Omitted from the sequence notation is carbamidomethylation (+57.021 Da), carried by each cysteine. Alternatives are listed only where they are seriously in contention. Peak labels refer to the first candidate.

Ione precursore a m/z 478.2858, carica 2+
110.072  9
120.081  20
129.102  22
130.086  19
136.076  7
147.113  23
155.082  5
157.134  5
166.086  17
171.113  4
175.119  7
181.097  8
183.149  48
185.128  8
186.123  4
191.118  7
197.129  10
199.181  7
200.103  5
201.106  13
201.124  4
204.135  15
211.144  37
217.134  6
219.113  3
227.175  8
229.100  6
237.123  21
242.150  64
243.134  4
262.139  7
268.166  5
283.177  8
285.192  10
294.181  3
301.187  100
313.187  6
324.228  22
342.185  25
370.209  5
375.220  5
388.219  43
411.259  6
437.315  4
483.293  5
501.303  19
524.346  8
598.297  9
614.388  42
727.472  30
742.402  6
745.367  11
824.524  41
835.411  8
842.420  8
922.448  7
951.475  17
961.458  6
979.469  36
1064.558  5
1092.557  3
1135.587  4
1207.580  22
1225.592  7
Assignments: {"147.113": "y1", "204.135": "y2", "301.187": "y3", "388.219": "y4", "501.303": "y5", "614.388": "y6", "727.472": "y7", "824.524": "y8", "229.100": "b2", "342.185": "b3", "129.102": "y1-H2O", "130.086": "y1-NH3", "186.123": "y2-H2O", "283.177": "y3-H2O", "370.209": "y4-H2O", "483.293": "y5-H2O", "242.150": "y5-H2O^2", "201.106": "a2", "155.082": "internal-PG", "183.149": "internal-PL-CO", "199.181": "internal-LL-CO", "201.124": "internal-LS", "211.144": "internal-PL", "227.175": "internal-LL", "324.228": "internal-PLL", "411.259": "internal-LLSP", "437.315": "internal-PLLL", "524.346": "internal-PLLLS"}
Top candidate: MPLLLSPGK [0.99]
Modified residues: none
Calculated mass: 954.5572 Da
Mass error: -0.2 ppm
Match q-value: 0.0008

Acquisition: The study's record names Spodoptera frugiperda and Trichoplusia ni. Sample conditions: strain: Sf21; material: cells; extract: tryptic peptides, high pH reversed-phase prefractionated; method: MaxQuant Andromeda peak list, HCD FTMS. Cleavage enzyme: trypsin. These are deconvoluted peaks, so an ion of higher charge, the precursor included, can appear at its 1+ m/z.